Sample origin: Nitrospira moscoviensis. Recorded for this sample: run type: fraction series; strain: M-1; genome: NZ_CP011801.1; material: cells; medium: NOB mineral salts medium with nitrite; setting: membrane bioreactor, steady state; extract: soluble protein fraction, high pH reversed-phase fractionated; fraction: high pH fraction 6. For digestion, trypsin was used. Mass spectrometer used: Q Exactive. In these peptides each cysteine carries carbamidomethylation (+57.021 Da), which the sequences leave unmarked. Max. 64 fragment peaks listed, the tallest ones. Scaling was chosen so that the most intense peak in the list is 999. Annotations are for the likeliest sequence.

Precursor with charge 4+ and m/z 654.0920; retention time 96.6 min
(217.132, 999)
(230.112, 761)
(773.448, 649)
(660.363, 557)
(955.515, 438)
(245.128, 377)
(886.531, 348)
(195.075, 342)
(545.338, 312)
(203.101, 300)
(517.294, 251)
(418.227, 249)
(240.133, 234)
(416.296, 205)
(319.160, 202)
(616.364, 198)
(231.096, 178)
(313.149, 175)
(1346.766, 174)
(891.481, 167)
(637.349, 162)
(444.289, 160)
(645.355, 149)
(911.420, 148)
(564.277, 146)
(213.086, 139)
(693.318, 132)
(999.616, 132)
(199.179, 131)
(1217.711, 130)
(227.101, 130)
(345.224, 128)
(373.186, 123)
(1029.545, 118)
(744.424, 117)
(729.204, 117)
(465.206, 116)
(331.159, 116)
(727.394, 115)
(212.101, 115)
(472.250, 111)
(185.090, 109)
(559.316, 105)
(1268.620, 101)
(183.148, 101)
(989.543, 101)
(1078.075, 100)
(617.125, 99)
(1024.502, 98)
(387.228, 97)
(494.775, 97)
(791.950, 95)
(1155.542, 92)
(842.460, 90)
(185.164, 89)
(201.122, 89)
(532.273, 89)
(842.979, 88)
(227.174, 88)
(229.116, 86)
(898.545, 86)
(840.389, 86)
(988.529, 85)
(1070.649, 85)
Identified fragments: 416.296 = y3, 545.338 = y4, 660.363 = y5, 773.448 = y6, 387.228 = y6++, 886.531 = y7, 999.616 = y8, 1070.649 = y9, 1217.711 = y10, 1346.766 = y11, 791.950 = y13++, 955.515 = y16++, 637.349 = y16+++, 230.112 = b2, 331.159 = b3, 212.101 = b2-H2O, 213.086 = b2-NH3, 313.149 = b3-H2O, 465.206 = int. PETH, 564.277 = int. PETHV, 693.318 = int. PETHVE
Candidates, best first:
1. TQTEPFPETHVEFALILDELRK: 0.99
Mods: none; Elemental formula: C119H185N29O37; Theoretical neutral mass: 2612.3486 Da; Mass error: -3.7 ppm; Backbone bonds with an ion: 13 of 21; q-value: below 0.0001; Source protein: Uncharacterized protein (NITMOv2_1641, A0A088ND26); Taxon: Nitrospira moscoviensis; Measured neutral mass: 2612.339 Da